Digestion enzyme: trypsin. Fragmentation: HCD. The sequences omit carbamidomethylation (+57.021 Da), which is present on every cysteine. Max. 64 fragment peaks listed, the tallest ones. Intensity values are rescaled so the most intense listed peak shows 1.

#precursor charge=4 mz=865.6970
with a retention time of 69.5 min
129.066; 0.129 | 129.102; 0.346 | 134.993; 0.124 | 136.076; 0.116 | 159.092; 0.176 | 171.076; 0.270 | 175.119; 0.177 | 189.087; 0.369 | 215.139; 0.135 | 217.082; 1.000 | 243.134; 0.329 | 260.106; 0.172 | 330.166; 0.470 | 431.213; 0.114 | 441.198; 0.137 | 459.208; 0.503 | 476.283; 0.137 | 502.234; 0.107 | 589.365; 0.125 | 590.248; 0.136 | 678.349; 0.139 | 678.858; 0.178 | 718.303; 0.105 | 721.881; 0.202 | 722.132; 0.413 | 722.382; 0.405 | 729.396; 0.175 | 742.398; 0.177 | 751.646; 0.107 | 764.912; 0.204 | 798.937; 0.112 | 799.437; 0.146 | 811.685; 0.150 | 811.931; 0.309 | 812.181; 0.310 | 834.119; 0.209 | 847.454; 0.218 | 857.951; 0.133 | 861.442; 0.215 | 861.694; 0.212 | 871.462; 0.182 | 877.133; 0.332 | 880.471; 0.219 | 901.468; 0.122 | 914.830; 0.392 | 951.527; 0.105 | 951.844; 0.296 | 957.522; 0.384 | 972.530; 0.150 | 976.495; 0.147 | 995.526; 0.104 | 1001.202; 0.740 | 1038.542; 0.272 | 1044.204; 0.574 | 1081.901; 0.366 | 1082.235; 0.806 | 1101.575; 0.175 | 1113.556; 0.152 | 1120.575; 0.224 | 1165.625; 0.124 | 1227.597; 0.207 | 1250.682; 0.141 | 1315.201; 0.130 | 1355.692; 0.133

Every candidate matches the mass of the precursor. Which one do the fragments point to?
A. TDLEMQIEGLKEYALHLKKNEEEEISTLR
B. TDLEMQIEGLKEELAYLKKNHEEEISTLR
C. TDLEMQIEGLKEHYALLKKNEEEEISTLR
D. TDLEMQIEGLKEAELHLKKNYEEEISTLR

The answer is TDLEMQIEGLKEELAYLKKNHEEEISTLR, option B. In terms of matched b and y ions, the counts are 21 for A, 29 for B, 21 for C and 23 for D.

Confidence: firm, 99%
Identified fragments: {"217.082": "b2", "1082.235": "y27³⁺ 13C", "1001.202": "y25³⁺", "1044.204": "y26³⁺", "459.208": "b4", "330.166": "b3", "914.830": "y23³⁺", "957.522": "y24³⁺", "189.087": "a2", "1081.901": "y27³⁺", "877.133": "y22³⁺", "243.134": "int LE", "880.471": "y14²⁺", "847.454": "y7", "861.442": "prec-NH3⁴⁺", "861.694": "prec-NH3⁴⁺ 13C", "834.119": "y21³⁺", "1227.597": "y10", "871.462": "y14-H2O²⁺", "175.119": "y1", "742.398": "y12²⁺", "1101.575": "y18²⁺", "260.106": "int MQ", "1113.556": "y9", "972.530": "y16²⁺", "976.495": "y8", "799.437": "y13²⁺ 13C", "1250.682": "y21²⁺", "678.349": "y11²⁺", "441.198": "b4-H2O", "476.283": "y4", "590.248": "b5", "215.139": "int TL", "1355.692": "y11", "1315.201": "y22²⁺", "589.365": "y5", "1165.625": "y19²⁺", "136.076": "immonium Y", "431.213": "a4", "798.937": "y13²⁺", "502.234": "int LEMQ", "718.303": "b6"}